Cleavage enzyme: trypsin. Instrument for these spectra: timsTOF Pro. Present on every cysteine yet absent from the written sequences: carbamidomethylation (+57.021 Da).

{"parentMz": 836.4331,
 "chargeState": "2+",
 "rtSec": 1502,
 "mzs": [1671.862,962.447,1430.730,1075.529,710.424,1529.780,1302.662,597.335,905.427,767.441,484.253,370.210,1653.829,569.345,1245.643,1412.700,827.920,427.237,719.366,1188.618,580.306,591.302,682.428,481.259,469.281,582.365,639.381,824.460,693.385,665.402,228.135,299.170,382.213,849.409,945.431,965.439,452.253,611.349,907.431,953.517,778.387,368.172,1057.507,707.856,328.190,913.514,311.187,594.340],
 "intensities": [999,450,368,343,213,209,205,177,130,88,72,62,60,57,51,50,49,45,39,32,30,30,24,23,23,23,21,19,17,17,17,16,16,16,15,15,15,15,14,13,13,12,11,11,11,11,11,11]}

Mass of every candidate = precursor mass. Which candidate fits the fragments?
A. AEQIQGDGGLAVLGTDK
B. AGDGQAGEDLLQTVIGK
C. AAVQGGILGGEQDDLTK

C

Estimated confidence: firm, 99%
Fragment assignments: 591.30 y5, 719.37 y6, 905.43 y8, 962.45 y9, 1075.53 y10, 1188.62 y11, 1245.64 y12, 1302.66 y13, 1430.73 y14, 1529.78 y15, 370.21 b4, 427.24 b5, 484.25 b6, 597.34 b7, 710.42 b8, 767.44 b9, 824.46 b10, 953.52 b11, 945.43 y9-NH3, 1057.51 y10-H2O, 1412.70 y14-H2O, 580.31 b7-NH3, 693.39 b8-NH3, 569.35 a7, 682.43 a8, 827.92 precursor-NH3++, 1671.86 precursor, 228.14 internal VQ